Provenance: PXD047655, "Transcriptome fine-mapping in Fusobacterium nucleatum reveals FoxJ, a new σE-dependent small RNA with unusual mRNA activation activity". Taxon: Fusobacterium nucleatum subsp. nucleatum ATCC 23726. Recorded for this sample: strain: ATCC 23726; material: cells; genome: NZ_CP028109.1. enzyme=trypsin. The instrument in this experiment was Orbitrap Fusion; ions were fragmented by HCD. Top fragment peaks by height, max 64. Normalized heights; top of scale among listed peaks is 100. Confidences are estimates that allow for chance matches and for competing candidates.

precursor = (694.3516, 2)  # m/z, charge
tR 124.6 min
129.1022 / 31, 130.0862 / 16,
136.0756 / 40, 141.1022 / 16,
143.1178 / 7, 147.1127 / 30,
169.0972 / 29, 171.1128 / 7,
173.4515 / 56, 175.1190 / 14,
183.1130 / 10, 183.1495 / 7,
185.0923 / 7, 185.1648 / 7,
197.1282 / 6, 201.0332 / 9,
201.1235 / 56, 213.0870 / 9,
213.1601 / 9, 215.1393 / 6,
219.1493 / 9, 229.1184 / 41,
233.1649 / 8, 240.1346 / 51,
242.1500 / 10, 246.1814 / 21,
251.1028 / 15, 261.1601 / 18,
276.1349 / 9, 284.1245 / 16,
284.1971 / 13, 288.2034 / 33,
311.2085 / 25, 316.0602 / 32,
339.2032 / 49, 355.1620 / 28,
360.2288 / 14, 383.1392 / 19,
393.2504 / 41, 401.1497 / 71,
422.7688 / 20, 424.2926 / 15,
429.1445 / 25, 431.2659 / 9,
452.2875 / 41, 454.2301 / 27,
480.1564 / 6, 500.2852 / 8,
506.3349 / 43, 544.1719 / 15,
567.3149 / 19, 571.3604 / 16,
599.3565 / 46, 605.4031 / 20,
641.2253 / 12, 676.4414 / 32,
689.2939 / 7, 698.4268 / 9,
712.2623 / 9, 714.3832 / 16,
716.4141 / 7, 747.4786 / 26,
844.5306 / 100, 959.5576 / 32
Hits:
* C(+39.99)GDIDPAAVLFVK, more likely than not
Precursor neutral mass: 1386.689 Da
Identified fragments:
129.1022 / 31 = y1-H2O, 130.0862 / 16 = y1-NH3,
136.0756 / 40 = n/a, 141.1022 / 16 = n/a,
143.1178 / 7 = n/a, 147.1127 / 30 = y1,
169.0972 / 29 = n/a, 171.1128 / 7 = n/a,
173.4515 / 56 = n/a, 175.1190 / 14 = n/a,
183.1130 / 10 = n/a, 183.1495 / 7 = n/a,
185.0923 / 7 = n/a, 185.1648 / 7 = n/a,
197.1282 / 6 = n/a, 201.0332 / 9 = b2,
201.1235 / 56 = n/a, 213.0870 / 9 = n/a,
213.1601 / 9 = n/a, 215.1393 / 6 = n/a,
219.1493 / 9 = n/a, 229.1184 / 41 = n/a,
233.1649 / 8 = n/a, 240.1346 / 51 = PAA internal,
242.1500 / 10 = AAV internal, 246.1814 / 21 = y2,
251.1028 / 15 = n/a, 261.1601 / 18 = n/a,
276.1349 / 9 = n/a, 284.1245 / 16 = DPA internal,
284.1971 / 13 = AVL internal, 288.2034 / 33 = n/a,
311.2085 / 25 = n/a, 316.0602 / 32 = b3,
339.2032 / 49 = PAAV internal, 355.1620 / 28 = DPAA internal,
360.2288 / 14 = VLF internal, 383.1392 / 19 = n/a,
393.2504 / 41 = y3, 401.1497 / 71 = a4,
422.7688 / 20 = y8++, 424.2926 / 15 = n/a,
429.1445 / 25 = b4, 431.2659 / 9 = AVLF internal,
452.2875 / 41 = PAAVL internal, 454.2301 / 27 = n/a,
480.1564 / 6 = n/a, 500.2852 / 8 = n/a,
506.3349 / 43 = y4, 544.1719 / 15 = b5,
567.3149 / 19 = n/a, 571.3604 / 16 = n/a,
599.3565 / 46 = PAAVLF internal, 605.4031 / 20 = y5,
641.2253 / 12 = b6, 676.4414 / 32 = y6,
689.2939 / 7 = n/a, 698.4268 / 9 = n/a,
712.2623 / 9 = b7, 714.3832 / 16 = n/a,
716.4141 / 7 = n/a, 747.4786 / 26 = y7,
844.5306 / 100 = y8, 959.5576 / 32 = y9